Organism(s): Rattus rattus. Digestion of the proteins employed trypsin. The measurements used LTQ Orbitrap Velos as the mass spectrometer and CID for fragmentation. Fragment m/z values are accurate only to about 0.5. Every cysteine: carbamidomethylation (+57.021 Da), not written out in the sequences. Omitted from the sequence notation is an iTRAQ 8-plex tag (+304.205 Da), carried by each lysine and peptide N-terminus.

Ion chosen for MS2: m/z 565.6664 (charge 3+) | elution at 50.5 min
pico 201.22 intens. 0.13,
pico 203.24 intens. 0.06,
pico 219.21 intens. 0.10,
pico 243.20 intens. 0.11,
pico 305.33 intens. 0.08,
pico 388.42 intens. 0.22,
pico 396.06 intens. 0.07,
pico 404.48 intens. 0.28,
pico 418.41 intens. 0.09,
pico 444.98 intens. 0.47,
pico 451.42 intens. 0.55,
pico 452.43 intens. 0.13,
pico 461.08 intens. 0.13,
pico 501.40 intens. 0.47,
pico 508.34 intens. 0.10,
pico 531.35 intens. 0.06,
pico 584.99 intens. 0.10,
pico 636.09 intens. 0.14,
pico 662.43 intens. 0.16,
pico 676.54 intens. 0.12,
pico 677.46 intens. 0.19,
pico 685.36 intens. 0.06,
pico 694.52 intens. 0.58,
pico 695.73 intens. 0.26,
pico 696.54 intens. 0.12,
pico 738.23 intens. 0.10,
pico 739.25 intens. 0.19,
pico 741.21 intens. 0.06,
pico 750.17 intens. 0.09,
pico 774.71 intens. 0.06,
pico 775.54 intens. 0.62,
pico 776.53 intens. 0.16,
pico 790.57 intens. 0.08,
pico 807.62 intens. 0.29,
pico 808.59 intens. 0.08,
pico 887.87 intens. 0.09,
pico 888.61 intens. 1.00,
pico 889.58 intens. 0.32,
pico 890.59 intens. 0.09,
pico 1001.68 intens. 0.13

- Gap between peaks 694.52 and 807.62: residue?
  Subtraction gives 113.10, which matches the residue mass of leucine or isoleucine (L/I) (113.08).

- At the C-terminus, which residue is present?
  Lysine, written K.

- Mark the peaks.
  m/z 451.42: y1
m/z 694.52: y3
m/z 807.62: y4
m/z 404.48: y4^2
m/z 461.08: y5^2
m/z 662.43: b3
m/z 775.54: b4
m/z 388.42: b4^2
m/z 888.61: b5
m/z 444.98: b5^2
m/z 1001.68: b6
m/z 501.40: b6^2
m/z 676.54: y3-H2O
m/z 677.46: y3-NH3
m/z 790.57: y4-NH3
m/z 452.43: y1 isotope
m/z 776.53: b4 isotope
m/z 808.59: y4 isotope
m/z 889.58: b5 isotope

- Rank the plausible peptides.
    NQDLILENK (high, 99%)

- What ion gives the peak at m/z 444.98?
  m/z 444.98 is identified as b5^2, representing the first 5 residues (NQDLI), charge 2+.

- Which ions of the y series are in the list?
  y1, y3, y4 and y5.